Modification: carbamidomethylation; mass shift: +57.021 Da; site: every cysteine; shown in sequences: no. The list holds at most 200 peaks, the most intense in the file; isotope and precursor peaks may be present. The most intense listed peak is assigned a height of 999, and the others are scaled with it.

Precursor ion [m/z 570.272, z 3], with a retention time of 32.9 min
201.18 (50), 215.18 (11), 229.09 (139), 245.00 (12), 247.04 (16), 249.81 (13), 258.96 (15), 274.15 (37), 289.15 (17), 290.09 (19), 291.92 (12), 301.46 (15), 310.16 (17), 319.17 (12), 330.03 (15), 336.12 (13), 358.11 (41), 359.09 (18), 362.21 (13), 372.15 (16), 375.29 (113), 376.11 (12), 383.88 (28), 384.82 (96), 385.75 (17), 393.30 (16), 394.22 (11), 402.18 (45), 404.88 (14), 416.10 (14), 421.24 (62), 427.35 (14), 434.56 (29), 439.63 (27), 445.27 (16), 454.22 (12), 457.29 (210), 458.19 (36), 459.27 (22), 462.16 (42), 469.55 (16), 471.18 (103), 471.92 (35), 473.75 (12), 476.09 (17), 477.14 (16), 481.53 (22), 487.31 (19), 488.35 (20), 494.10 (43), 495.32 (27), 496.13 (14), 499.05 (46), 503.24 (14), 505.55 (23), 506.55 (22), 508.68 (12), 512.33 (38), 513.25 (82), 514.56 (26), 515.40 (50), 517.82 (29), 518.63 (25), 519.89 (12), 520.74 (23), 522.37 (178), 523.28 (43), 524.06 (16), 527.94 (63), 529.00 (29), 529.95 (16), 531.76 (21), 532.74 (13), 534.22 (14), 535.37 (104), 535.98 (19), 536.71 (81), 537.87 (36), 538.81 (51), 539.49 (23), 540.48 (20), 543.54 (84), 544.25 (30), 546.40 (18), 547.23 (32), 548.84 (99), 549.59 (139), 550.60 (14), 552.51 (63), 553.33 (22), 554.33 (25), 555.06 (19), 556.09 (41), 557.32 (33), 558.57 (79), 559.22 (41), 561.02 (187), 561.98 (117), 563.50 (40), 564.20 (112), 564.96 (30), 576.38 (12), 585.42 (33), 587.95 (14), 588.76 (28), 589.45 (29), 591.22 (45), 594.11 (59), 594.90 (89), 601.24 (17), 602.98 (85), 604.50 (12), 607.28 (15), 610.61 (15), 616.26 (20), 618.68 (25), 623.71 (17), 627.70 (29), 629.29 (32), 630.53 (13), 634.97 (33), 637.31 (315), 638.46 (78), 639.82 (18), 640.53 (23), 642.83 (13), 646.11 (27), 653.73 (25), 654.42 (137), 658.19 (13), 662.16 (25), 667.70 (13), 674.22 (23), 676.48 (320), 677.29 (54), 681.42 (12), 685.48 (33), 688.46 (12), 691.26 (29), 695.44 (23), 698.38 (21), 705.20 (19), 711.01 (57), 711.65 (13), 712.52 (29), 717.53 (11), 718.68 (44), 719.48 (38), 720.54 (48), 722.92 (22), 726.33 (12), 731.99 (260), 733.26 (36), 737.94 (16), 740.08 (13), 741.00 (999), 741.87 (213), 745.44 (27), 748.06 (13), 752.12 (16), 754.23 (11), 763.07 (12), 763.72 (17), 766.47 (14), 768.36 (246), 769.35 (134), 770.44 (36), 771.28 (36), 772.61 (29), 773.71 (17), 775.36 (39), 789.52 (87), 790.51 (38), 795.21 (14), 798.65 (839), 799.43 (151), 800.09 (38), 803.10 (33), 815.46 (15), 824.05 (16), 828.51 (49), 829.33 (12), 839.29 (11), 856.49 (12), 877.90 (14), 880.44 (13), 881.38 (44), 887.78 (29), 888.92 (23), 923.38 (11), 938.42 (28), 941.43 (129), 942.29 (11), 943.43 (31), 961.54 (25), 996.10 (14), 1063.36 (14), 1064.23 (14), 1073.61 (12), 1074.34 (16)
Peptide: IDEFEHGIMDFTVR (confident)
Monoisotopic mass: 1707.7927 Da; Matched intensity: 44%; Backbone bonds with an ion: 11 of 13; Measured neutral mass: 1707.794 Da; Order not fixed by the main ion series: E5-H6, V13-R14
Fragment annotation: y12^2 at 741.00 | y13^2 at 798.65 | y11^2 at 676.48 | y5 at 637.31 | y12-18^2 at 731.99 | y6 at 768.36 | y4 at 522.37 | b2 at 229.09 | y6 iso1 at 769.35 | b8 at 941.43 | y3 at 375.29 | b8^2 at 471.18 | y6^2 at 384.82 | y13-18^2 at 789.52 | y10^2 at 602.98 | b9^2 at 536.71 | y5 iso1 at 638.46 | y7 at 881.38 | y4 iso1 at 523.28 | b3 at 358.11 | y2 at 274.15 | y8 at 938.42 | y3 iso1 at 376.11 | b8 iso1 at 942.29

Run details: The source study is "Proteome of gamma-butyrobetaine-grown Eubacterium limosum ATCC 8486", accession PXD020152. The biological source of the sample is Eubacterium limosum. The sample: strain: ATCC 8486; genome: CP019962.1; material: cells; treatment: gamma-butyrobetaine as growth substrate; dose: 50 mM; medium: defined anaerobic low salt medium. The digesting enzyme was trypsin. These spectra were measured on Orbitrap Fusion. Fragment masses are of low resolution, good to about 0.5 m/z.